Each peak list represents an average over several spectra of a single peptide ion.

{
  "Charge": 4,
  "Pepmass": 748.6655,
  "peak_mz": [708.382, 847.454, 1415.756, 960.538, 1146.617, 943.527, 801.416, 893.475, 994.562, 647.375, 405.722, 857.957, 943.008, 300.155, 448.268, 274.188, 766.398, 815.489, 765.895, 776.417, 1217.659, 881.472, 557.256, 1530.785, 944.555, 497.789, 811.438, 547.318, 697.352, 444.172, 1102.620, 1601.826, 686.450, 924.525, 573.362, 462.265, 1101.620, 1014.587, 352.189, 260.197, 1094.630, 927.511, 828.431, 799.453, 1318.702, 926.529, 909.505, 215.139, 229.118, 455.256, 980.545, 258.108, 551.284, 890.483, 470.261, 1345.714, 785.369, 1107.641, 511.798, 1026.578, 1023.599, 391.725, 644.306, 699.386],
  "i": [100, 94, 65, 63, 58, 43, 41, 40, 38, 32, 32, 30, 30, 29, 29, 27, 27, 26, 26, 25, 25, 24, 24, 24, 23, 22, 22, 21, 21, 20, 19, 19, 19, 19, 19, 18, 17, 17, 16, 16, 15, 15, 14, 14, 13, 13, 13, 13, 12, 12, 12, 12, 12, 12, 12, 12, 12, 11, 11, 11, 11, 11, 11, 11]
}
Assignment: ALPDDKLQLIVAIADPTAWIAEGSKLDK
Chance of being right: 0.80
Could also be: ALPDGK[Carboxymethyl]LQLIVAIADPTAWIAEGSKLDK (prob. 0.05)
Ion assignments for the leading candidate:
y6: 647.375
y7: 776.417
y8: 847.454
y9: 960.538
y10: 1146.617
y11: 1217.659
y12: 1318.702
y13: 1415.756
y13++: 708.382
y14: 1530.785
y14++: 765.895
y15: 1601.826
y15++: 801.416
y16++: 857.957
y17++: 893.475
y18++: 943.008
b8: 881.472
b9: 994.562
b9++: 497.789
b10: 1107.641
int(LD): 229.118
int(AEG): 258.108
int(IAD): 300.155
int(PDDKLQ): 697.352
y14++ isotope: 766.398

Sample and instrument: Sampled organism(s): Escherichia coli. MS/MS fragmentation: HCD.